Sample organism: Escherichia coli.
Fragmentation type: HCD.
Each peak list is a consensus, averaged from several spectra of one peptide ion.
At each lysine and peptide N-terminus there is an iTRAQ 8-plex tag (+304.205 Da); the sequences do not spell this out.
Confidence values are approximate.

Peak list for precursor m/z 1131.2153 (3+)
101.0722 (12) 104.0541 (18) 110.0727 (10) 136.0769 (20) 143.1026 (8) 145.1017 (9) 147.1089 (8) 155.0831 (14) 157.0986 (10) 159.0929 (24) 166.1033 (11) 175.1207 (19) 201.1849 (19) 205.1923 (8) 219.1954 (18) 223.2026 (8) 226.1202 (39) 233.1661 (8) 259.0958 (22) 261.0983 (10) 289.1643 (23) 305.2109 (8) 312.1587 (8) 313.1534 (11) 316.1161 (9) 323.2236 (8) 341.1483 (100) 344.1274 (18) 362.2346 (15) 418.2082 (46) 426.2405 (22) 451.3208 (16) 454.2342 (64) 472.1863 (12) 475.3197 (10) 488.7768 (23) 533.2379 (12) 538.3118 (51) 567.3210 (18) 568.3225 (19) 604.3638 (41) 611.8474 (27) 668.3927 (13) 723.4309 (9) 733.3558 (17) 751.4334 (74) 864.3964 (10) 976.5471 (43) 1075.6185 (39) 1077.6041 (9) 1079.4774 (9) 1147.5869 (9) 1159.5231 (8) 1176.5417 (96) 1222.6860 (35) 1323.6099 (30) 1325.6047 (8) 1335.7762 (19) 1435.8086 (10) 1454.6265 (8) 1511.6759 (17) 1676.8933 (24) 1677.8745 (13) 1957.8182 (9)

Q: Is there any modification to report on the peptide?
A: No, nothing to report.

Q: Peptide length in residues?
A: 28 amino acid residues.

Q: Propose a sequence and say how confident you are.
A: {"GLEFPQVFIVGMEEGMFPSQMSLDEGGR": "99%"}

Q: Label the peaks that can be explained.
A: {"175.12": "y1", "289.16": "y3", "418.21": "y4", "533.24": "y5", "733.36": "y7", "864.40": "y8", "1079.48": "y10", "1176.54": "y11", "1323.61": "y12", "1511.68": "y14", "1957.82": "y18", "362.23": "b1", "475.32": "b2", "604.36": "b3", "751.43": "b4", "976.55": "b6", "1075.62": "b7", "1222.69": "b8", "1335.78": "b9", "1159.52": "y11-NH3", "723.43": "a4", "157.10": "int. VG", "226.12": "int. PQ", "259.10": "int. EE", "313.15": "int. PSQ", "316.12": "int. EEG", "101.07": "imm. Q", "104.05": "imm. M", "305.21": "cleaved tag"}

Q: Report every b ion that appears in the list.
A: b1, b2, b3, b4, b6, b7, b8 and b9.

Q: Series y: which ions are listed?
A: y1, y3, y4, y5, y7, y8, y10, y11, y12, y14 and y18.

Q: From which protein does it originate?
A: DNA helicase II (uvrD, P03018), residues 564 to 591.